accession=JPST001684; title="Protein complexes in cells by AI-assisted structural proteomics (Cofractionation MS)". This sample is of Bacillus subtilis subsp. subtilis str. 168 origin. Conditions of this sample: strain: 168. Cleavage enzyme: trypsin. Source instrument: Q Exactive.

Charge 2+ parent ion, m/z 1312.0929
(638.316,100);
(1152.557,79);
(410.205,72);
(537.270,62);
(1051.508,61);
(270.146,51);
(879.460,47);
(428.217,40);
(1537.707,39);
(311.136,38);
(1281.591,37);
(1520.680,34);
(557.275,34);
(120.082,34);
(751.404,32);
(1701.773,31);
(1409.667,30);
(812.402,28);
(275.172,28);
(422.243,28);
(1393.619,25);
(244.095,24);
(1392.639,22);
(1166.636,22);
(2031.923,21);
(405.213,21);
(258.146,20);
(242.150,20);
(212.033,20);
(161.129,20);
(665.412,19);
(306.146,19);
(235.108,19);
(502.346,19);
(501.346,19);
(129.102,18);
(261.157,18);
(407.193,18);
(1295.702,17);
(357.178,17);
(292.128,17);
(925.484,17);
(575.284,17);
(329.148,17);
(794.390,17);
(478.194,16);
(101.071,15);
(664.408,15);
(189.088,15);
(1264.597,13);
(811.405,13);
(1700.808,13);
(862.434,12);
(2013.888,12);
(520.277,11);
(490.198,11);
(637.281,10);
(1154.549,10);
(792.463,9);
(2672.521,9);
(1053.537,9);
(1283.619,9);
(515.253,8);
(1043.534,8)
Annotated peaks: no assignments
Candidates, best first: no peptide assigned